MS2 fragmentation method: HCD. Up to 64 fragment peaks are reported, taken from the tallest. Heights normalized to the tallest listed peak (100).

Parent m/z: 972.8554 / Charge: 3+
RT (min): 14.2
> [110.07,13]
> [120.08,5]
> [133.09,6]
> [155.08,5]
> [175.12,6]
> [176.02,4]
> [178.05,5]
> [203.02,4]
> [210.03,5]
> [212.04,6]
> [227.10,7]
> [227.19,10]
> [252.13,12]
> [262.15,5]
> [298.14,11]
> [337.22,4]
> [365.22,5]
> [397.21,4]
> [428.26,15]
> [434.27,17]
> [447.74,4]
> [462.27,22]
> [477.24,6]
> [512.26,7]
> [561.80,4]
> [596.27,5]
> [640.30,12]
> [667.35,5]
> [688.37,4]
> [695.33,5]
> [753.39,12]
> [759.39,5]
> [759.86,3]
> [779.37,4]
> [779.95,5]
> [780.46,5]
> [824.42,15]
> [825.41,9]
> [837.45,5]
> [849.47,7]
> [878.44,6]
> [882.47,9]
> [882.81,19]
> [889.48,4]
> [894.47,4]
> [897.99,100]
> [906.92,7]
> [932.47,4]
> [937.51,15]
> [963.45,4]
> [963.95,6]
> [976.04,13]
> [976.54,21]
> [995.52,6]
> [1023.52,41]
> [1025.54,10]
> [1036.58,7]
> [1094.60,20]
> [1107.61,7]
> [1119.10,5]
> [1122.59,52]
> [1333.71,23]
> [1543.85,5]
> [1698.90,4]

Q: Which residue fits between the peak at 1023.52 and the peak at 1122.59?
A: The distance between the peaks is 99.07, which fits the residue mass of valine (V), 99.07.

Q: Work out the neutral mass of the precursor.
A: That works out to 2915.544 Da: (m/z − 1.00728) × 3.

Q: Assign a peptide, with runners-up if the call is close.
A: {"RLASPPSQGEVPPGPLPEAVLALYNSTR": "99%"}

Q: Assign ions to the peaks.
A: y1 175.12, y4 477.24, y5 640.30, y6 753.39, y7 824.42, y8 937.51, y9 1036.58, y10 1107.61, y12 1333.71, y12^2 667.35, y14 1543.85, y16^2 849.47, y17^2 897.99, b4 428.26, b8 837.45, b9 894.47, b9^2 447.74, b10 1023.52, b10^2 512.26, b11 1122.59, b11^2 561.80, y17-17^2 889.48, a10 995.52, a11 1094.60, int PG 155.08, int PE 227.10, int PPG 252.13, int PEA 298.14, int PGPL 365.22, int PEAV 397.21, int PPGPL 462.27, int PPSQGE 596.27